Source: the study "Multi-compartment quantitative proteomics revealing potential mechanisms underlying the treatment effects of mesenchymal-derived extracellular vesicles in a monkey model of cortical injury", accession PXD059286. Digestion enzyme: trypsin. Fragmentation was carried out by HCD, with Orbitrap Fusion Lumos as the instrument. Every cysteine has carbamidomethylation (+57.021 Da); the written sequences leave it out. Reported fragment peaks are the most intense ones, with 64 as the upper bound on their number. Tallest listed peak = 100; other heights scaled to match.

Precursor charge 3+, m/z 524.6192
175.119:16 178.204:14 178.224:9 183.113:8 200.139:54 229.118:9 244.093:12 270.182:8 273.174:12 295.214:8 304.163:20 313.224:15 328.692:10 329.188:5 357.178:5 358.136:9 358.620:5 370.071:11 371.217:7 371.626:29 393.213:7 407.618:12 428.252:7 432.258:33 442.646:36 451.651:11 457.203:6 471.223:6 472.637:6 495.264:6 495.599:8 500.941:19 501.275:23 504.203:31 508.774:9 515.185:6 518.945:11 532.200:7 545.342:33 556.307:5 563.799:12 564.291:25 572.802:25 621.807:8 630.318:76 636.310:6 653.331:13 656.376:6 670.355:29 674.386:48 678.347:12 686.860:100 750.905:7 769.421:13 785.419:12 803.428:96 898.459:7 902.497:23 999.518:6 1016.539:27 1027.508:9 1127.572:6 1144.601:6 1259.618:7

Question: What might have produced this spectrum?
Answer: AKIDQNVEELKER
Confidence: 0.99
Next best: nothing close

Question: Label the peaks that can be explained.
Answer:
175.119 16 y1
178.204 14 ?
178.224 9 ?
183.113 8 b2-NH3
200.139 54 b2
229.118 9 internal ID
244.093 12 internal DQ
270.182 8 ?
273.174 12 y4(2+)
295.214 8 b3-H2O
304.163 20 y2
313.224 15 b3
328.692 10 y5-H2O(2+)
329.188 5 ?
357.178 5 internal IDQ
358.136 9 internal DQN
358.620 5 ?
370.071 11 ?
371.217 7 ?
371.626 29 ?
393.213 7 y6-H2O(2+)
407.618 12 ?
428.252 7 b4
432.258 33 y3
442.646 36 ?
451.651 11 ?
457.203 6 internal DQNV
471.223 6 internal IDQN
472.637 6 ?
495.264 6 ?
495.599 8 ?
500.941 19 y12(3+)
501.275 23 y12(3+) 13C
504.203 31 ?
508.774 9 y8(2+)
515.185 6 ?
518.945 11 prec-NH3(3+)
532.200 7 ?
545.342 33 y4
556.307 5 b5
563.799 12 y9-H2O(2+)
564.291 25 y9-NH3(2+)
572.802 25 y9(2+)
621.807 8 y10-NH3(2+)
630.318 76 y10(2+)
636.310 6 ?
653.331 13 b6-NH3
656.376 6 y5-H2O
670.355 29 b6
674.386 48 y5
678.347 12 y11-NH3(2+)
686.860 100 y11(2+)
750.905 7 y12(2+)
769.421 13 b7
785.419 12 y6-H2O
803.428 96 y6
898.459 7 b8
902.497 23 y7
999.518 6 y8-NH3
1016.539 27 y8
1027.508 9 b9
1127.572 6 y9-NH3
1144.601 6 y9
1259.618 7 y10